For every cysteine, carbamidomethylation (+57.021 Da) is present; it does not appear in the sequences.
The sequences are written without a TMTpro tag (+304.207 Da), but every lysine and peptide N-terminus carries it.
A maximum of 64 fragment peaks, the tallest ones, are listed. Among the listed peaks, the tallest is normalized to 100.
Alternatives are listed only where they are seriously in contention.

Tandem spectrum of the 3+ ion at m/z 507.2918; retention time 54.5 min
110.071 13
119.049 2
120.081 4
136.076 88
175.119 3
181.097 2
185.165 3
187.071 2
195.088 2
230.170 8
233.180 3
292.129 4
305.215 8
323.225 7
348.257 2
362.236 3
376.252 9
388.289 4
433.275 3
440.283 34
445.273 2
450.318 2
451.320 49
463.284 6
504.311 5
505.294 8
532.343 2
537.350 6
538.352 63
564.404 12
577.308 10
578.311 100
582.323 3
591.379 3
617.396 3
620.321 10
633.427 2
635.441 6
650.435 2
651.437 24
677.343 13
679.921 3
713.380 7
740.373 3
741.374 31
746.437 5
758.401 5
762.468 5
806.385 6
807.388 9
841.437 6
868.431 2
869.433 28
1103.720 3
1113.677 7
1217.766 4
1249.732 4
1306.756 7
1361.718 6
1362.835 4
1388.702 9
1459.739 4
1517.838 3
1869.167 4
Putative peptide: GTDYQLSK
Confidence: 0.99
Precursor error: -0.2 ppm | Matched intensity: 61% | Precursor neutral mass: 1518.854 Da | Stretches of unproven order: none
Fragment ions: 451.320 y1; 538.352 y2; 651.437 y3; 362.236 b1; 463.284 b2; 578.311 b3; 741.374 b4; 869.433 b5; 633.427 y3-H2O; 762.468 y4-NH3; 445.273 b2-H2O; 713.380 a4; 841.437 a5; 292.129 int YQ; 136.076 imm(Y); 305.215 cleaved tag

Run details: The origin of the sample is Rattus norvegicus. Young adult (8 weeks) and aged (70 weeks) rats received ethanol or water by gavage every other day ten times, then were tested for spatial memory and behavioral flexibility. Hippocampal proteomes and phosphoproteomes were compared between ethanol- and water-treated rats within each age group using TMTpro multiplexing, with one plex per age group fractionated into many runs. Recorded for this sample: material: hippocampus; time: young adult (8 weeks old at start); tmt mix: ethanol gavage and water gavage rats; fraction: 3. Peptides were generated by digestion with trypsin. Spectra were acquired on Q Exactive HF.